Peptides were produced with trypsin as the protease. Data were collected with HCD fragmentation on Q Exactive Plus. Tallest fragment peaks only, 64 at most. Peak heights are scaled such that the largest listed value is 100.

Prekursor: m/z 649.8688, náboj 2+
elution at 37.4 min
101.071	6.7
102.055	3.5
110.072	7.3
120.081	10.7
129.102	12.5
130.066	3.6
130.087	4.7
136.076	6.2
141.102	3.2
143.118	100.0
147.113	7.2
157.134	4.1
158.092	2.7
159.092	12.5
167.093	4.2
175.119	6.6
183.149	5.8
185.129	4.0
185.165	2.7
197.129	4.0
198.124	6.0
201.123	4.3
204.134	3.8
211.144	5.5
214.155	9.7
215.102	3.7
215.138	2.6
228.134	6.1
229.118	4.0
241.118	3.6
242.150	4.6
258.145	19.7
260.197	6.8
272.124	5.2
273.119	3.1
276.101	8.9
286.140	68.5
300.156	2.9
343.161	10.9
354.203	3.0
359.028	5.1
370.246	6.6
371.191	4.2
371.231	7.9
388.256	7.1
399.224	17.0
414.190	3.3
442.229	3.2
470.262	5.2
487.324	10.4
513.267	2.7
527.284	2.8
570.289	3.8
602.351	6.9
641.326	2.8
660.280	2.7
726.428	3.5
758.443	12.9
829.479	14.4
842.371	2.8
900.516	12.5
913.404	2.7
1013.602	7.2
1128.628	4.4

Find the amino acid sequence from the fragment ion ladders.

For precursor m/z 649.8688 and charge 2+: neutral mass 1297.723 Da.

Starting from water plus a proton (19.018), the y series reads from the C-terminus:
y1 147.113: +128.095 = K
y2 260.197: +113.084 = L/I
y3 388.256: +128.059 = Q
y4 487.324: +99.068 = V
y5 602.351: +115.027 = D
y 758.443: +156.092 = a mass that would fit R, or G + V
y 829.479: +71.036 = A
y 900.516: +71.037 = A
y 1013.602: +113.086 = L/I
y 1128.628: +115.026 = D
Delta (MH+ - last y): 170.10 = L/I with the terminal +57.02

b ladder, read from the N-terminal end, beginning with a proton (1.007):
b2 286.140: +285.133 = a mass that would fit E + R, or V + W
b3 399.224: +113.084 = L/I
b4 470.262: +71.038 = A

So far the sequence reads (cam)-LDLAA{156.092}DVQLK, with masses in place of the unread parts. Mass does not tell L from I, so L stands for either.

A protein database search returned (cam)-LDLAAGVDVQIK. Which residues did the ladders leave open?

156.092 = GV (calculated 156.090)
Peptide mass: 1297.724 Da (calculated).

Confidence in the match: 0.85
Explained peaks: 143.12 is a1, 286.14 is b2, 258.15 is a2, 399.22 is b3, 829.48 is y8, 758.44 is y7, 129.10 is y1-H2O, 900.52 is y9, 343.16 is internal DVQ, 487.32 is y4, 214.16 is internal QI-CO, 371.23 is a3, 147.11 is y1, 1013.60 is y10, 388.26 is y3, 602.35 is y5, 260.20 is y2, 101.07 is immonium Q, 370.25 is y3-H2O, 228.13 is internal VQ, 272.12 is internal GVD, 470.26 is b4, 130.09 is y1-NH3, 242.15 is internal QI, 1128.63 is y11, 201.12 is internal DL-CO, 371.19 is internal DLAA, 157.13 is internal LA-CO, 185.13 is internal LA, 229.12 is internal DL, 215.10 is internal VD, 442.23 is internal VDVQ, 300.16 is internal DLA